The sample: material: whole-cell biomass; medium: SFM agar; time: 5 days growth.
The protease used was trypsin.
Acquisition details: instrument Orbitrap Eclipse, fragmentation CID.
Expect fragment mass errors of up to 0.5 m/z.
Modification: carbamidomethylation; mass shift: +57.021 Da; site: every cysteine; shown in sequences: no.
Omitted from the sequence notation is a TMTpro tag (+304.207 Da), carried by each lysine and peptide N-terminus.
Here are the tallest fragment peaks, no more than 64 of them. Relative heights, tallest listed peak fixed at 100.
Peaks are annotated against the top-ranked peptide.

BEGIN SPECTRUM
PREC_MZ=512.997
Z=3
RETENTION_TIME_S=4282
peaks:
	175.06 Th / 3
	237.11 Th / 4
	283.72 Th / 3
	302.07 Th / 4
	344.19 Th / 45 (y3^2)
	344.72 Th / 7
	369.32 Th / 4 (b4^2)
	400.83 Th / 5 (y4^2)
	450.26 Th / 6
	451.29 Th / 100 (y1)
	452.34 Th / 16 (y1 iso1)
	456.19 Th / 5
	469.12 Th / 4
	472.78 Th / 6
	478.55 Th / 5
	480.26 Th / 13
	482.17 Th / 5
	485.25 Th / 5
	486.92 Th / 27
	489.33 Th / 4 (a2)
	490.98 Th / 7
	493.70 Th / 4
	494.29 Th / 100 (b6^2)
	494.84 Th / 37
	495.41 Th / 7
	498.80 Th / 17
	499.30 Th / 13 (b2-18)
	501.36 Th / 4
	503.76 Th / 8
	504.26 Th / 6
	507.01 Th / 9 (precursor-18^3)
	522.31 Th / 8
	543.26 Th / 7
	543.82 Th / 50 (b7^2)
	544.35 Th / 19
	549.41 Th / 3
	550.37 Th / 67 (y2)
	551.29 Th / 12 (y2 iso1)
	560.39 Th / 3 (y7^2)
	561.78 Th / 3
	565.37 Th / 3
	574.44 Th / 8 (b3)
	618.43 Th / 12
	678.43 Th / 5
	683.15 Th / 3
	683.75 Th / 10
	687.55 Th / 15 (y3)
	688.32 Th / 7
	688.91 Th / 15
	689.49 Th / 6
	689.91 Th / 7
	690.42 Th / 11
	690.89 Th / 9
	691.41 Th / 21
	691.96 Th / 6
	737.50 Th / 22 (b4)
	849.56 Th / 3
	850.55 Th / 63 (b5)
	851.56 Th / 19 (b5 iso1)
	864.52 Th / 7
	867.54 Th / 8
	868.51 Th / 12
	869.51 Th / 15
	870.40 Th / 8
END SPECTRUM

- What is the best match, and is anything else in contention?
  IVGYLHVK (99%)

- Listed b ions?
  b3, b4, b5, b6 and b7.

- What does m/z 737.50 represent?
  The peak at m/z 737.50 is the ion b4, which here means the first 4 residues (IVGY), charge 1+.

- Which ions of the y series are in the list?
  y1, y2, y3, y4 and y7.

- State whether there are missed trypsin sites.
  Zero missed sites.